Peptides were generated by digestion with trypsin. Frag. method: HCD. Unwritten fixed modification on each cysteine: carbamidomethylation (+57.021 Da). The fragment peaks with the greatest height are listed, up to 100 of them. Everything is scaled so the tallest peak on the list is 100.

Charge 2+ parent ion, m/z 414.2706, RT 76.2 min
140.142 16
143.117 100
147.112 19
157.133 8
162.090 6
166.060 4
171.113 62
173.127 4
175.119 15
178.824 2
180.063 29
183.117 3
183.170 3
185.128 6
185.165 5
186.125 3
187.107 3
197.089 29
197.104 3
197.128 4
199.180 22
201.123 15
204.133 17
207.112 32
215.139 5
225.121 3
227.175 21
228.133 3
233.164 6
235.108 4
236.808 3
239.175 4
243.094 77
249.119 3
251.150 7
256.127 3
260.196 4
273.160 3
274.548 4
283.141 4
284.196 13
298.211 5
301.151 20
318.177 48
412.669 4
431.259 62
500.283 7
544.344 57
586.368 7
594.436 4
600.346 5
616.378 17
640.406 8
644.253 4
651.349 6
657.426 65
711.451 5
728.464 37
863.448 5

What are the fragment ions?
mz,ion
143.117,a2
147.112,y1
157.133,int AL-CO
171.113,b2
185.128,int AL
186.125,y2-H2O
187.107,y2-NH3
199.180,int LL-CO
204.133,y2
227.175,int LL
228.133,int LN
284.196,b3
298.211,int ALL
301.151,y3-NH3
318.177,y3
431.259,y4
544.344,y5
640.406,y6-NH3
657.426,y6
728.464,y7

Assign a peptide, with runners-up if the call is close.
VALLLNGK (prob. 99%)